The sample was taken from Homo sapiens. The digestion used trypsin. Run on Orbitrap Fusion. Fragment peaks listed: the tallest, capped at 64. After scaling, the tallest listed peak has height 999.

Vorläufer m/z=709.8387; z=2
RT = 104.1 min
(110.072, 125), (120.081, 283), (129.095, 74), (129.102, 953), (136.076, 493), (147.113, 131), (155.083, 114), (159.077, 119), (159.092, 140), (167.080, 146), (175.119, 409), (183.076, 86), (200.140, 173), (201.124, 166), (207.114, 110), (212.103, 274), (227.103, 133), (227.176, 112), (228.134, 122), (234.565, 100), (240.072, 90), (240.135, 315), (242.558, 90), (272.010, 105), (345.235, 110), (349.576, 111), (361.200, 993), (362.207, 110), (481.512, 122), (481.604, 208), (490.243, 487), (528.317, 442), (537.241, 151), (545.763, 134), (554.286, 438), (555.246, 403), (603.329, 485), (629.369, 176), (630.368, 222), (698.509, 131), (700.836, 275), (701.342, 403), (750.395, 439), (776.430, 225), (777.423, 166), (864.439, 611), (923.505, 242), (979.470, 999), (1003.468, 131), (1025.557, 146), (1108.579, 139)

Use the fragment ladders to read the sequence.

Precursor m/z = 709.8387, charge = 2+, neutral mass = 1417.663 Da.

With water plus a proton (19.018) as the starting point, the y ladder from the C-terminus reads:
y1 175.119: +156.101 = R
y2 361.200: +186.081 = W
y3 490.243: +129.043 = E
y4 603.329: +113.086 = L/I
y5 750.395: +147.066 = F
y6 864.439: +114.044 = N
y7 979.470: +115.031 = D
What is left from the last y ion to MH+: 439.20 = an open gap

The b ladder begins at 1.007 (a proton) and is read from the N-terminus:
b? 183.076: +182.069 = an open gap
b? 555.246: +372.170 = perhaps W + W

The complement of y 979.470 lies 257.13 from b 183.076: a gap consistent with A + W, or E + K, or R + T

From these steps alone: [gap 182.069][gap 257.13]DNFLEWR. L = Leu or Ile.

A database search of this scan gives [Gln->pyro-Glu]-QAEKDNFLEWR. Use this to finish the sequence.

[Gln->pyro-Glu]-QA weighs 182.069, for the gap of 182.069.
EK weighs 257.138, for the gap of 257.13.
Its calculated mass is 1417.663 Da, and the precursor gives 1417.663.

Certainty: 0.99
Ions assigned: 175.119 y(1) | 361.200 y(2) | 490.243 y(3) | 603.329 y(4) | 750.395 y(5) | 864.439 y(6) | 979.470 y(7) | 554.286 y(8)++ | 183.076 b(2) | 555.246 b(5) | 155.083 a(2) | 700.836 prec-H2O++ | 120.081 imm. F | 159.092 imm. W | 701.342 prec-H2O++ 13C